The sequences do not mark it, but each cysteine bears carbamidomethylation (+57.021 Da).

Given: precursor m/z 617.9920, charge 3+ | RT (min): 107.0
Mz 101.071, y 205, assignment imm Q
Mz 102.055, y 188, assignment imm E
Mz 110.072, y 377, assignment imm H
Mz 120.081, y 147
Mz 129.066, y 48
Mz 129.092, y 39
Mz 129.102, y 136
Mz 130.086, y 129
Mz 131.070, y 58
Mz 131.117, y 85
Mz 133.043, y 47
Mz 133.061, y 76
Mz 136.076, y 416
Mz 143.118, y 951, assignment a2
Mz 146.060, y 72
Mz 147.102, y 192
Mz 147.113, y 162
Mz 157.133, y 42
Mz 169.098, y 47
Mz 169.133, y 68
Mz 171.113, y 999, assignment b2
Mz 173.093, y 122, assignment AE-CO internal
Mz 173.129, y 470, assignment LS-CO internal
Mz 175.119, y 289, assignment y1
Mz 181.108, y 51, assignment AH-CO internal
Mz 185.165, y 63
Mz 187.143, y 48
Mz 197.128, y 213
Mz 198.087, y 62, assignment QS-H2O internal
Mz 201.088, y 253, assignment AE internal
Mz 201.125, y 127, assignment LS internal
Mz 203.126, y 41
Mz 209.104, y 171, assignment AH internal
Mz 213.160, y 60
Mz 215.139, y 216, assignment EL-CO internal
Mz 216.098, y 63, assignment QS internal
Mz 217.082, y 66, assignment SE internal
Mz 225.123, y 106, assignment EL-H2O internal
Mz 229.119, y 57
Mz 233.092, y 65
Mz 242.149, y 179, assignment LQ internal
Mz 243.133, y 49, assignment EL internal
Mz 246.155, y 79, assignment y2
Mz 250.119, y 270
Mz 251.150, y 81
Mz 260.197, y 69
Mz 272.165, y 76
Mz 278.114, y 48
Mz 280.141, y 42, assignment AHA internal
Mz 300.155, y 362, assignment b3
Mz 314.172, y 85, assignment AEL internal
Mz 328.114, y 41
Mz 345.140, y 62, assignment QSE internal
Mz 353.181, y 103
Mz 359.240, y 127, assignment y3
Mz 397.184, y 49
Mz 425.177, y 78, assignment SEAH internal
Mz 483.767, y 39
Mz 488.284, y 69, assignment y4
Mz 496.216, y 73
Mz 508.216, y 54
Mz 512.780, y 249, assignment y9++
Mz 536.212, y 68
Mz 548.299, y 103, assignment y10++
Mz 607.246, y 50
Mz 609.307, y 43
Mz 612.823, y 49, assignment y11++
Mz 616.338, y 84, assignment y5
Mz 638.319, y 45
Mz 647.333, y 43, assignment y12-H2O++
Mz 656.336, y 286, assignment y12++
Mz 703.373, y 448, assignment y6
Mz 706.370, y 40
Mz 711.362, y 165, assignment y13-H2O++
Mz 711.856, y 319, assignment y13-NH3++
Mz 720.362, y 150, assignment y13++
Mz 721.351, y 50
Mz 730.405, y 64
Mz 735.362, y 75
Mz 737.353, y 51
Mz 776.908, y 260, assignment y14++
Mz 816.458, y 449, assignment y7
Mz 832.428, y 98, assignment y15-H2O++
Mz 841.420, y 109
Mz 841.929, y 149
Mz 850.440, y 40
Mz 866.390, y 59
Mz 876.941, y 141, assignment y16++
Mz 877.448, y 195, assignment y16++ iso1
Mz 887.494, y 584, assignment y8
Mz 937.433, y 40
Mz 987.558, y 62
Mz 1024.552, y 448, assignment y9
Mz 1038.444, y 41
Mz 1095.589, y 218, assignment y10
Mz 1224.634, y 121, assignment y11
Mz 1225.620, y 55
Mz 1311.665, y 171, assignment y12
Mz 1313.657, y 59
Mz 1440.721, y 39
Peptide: VAELQSEAHALSQELAR
P(correct): 0.99
Could also be: none close
Modifications: none
Precursor error: +3.0 ppm
Intensity explained: 71%
Backbone bonds with an ion: 16 of 16
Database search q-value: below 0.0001
Protein match: Uncharacterized protein (CHLRE_09g389150v5, A0A2K3DDM6)
Protein positions: 238-254
Observed mass: 1850.954 Da
Order not fixed by the main ion series: none

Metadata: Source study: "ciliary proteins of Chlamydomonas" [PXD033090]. The sample was obtained from Chlamydomonas reinhardtii. Experimental condition: strain: 21gr (CC-1690, mt+); genotype: wild type; material: cilia. Protease used: trypsin. The measurements used Q Exactive HF as the mass spectrometer and HCD for fragmentation.